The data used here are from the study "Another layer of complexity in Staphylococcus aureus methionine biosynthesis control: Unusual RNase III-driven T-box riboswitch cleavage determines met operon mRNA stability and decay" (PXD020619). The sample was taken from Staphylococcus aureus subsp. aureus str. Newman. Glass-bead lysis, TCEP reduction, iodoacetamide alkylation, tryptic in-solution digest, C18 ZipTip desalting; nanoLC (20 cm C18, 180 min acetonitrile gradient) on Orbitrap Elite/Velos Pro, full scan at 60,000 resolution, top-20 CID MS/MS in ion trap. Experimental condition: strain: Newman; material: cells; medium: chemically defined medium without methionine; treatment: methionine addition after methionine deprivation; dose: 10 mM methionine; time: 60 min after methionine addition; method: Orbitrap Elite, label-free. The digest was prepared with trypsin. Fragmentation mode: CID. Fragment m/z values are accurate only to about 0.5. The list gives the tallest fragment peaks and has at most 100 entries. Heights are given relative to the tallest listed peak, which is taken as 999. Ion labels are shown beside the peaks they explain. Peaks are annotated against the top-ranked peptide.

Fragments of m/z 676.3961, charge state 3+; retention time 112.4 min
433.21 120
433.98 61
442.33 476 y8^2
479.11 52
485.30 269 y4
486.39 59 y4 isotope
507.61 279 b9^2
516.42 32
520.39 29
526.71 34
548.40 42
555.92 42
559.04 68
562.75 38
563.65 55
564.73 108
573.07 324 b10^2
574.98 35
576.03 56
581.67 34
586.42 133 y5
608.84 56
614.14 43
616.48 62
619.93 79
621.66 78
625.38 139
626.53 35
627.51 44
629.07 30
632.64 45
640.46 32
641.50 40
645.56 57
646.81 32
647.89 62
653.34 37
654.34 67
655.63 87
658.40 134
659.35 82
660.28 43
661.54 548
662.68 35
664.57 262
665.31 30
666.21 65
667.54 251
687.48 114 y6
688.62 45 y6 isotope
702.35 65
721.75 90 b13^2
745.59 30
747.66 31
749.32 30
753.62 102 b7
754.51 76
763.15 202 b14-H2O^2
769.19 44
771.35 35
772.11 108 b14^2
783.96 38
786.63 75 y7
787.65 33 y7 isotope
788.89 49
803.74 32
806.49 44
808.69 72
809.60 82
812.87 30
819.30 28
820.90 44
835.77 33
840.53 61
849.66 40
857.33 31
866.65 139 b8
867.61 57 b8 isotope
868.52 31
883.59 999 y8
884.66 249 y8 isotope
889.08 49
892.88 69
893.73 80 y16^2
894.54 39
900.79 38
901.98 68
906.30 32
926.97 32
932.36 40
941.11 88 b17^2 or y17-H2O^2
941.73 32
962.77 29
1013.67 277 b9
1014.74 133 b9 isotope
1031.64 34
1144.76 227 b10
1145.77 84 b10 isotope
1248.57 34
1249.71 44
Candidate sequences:
1) KLNLNAVIFMPVTTPLQK (firm)
Modifications: none; Chemical formula: C94H159N23O24S; Theoretical neutral mass: 2026.1649 Da; Precursor mass error: +0.8 ppm; Backbone bonds with an ion: 9 of 17; Protein's organism: Staphylococcus aureus; Stretches of unproven order: K1-L2, N3-V7, P15-K18